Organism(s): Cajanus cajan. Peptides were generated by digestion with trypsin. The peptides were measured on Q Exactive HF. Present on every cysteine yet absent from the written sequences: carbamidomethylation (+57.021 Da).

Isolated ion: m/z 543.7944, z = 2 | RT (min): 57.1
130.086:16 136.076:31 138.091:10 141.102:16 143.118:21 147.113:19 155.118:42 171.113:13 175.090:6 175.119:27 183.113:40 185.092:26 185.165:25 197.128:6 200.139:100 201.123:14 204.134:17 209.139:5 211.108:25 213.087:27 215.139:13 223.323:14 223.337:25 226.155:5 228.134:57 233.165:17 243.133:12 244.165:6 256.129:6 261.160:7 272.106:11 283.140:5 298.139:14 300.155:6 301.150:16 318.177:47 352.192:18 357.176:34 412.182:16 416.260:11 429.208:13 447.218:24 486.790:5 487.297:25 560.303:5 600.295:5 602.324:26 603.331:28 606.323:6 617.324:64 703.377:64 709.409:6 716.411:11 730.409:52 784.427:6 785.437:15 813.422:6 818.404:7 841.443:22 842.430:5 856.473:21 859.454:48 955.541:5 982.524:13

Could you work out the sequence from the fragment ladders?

The neutral mass calculated from the precursor m/z 543.7944 and charge 2+ is 1085.574 Da.

y ions, from the C-terminus, starting at water plus a proton (19.018):
y1 147.113: +128.095 = K
y2 204.134: +57.021 = G
y3 318.177: +114.043 = N
y4 447.218: +129.041 = E
y5 560.303: +113.085 = L/I
y6 617.324: +57.021 = G
y7 730.409: +113.085 = L/I
y8 859.454: +129.045 = E
Remainder from the last y ion to MH+: 227.13 = a gap (could be A + R, or L/I + N, or Q + V, in either order)

b series, read from the N-terminus, starting from a proton (1.007):
b2 228.134: +227.127 = a gap (could be A + R, or L/I + N, or Q + V, in either order)
b3 357.176: +129.042 = E

That gives {227.127}ELGLENGK; these steps do not settle the rest. Any L could be I.

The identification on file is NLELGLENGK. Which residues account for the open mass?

The gap of 227.127 is NL, calculated 227.127.
Peptide mass: 1085.572 Da (calculated).

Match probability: 99%
Fragment annotation: a2 200.14, y6 617.32, b2 228.13, y7 730.41, y8 859.45, y3 318.18, b3 357.18, b2-17 211.11, y4 447.22, y8-18 841.44, LG-28 internal 143.12, y1 147.11, y2 204.13, y3-17 301.15, y1-17 130.09, y4-18 429.21, LE-28 internal 215.14, LG internal 171.11, LE internal 243.13, ELG internal 300.16, y6-17 600.30, y8-17 842.43, y5 560.30